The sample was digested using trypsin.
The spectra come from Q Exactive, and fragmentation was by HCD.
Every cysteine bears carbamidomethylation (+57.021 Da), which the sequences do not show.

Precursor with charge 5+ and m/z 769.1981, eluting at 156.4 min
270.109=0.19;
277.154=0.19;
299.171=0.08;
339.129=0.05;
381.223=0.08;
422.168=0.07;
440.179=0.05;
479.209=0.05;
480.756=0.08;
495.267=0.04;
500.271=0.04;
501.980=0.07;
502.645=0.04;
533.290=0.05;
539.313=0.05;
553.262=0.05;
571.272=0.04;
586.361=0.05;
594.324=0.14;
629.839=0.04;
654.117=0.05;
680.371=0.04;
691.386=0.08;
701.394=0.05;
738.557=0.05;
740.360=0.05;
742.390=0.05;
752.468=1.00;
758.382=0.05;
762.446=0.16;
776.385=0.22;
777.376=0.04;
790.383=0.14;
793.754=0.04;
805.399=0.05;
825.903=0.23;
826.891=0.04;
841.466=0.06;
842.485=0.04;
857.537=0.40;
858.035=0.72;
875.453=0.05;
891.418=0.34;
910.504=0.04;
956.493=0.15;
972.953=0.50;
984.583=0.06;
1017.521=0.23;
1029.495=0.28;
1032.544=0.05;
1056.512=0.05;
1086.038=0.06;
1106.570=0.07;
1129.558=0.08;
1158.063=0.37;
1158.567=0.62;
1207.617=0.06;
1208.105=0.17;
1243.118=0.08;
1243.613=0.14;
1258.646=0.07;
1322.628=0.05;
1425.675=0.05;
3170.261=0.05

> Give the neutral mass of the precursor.
Neutral mass = 5 × (m/z − 1.00728) = 3840.954 Da.

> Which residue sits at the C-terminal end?
Lysine (K).

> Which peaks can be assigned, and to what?
381.223: y3+ +PHK
495.267: y4+ +N
594.324: y5+ +V
691.386: y6+ +P
1322.628: y12+
790.383: y14++ +TR
825.903: y15++ +A
891.418: y16++ +M
972.953: y17++ +Y
1029.495: y18++ +L
1086.038: y19++ +L
1129.558: y20++ +S
1158.063: y21++ +G
805.399: y22+++ +V
1243.118: y23++ +A
277.154: b2+ +YL
479.209: b4+ +SD
776.385: b7+ +PTV
1017.521: b10+ +LAG
1258.646: b13+ +LGA
758.382: b7-H2O+
299.171: int AGLG
1158.567: y21++ M+1
1243.613: y23++ M+1

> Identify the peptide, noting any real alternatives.
1. YLSDPTVLAGLGAVAVGSLLYMATRPSESACPVNPHK, firm

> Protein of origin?
Long-chain-fatty-acid--CoA ligase (NEMVEDRAFT_v1g239941, A7RQC0), residues 12 to 48.

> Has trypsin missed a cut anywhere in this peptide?
None.

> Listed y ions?
y3, y4, y5, y6, y12, y14, y15, y16, y17, y18, y19, y20, y21, y22 and y23.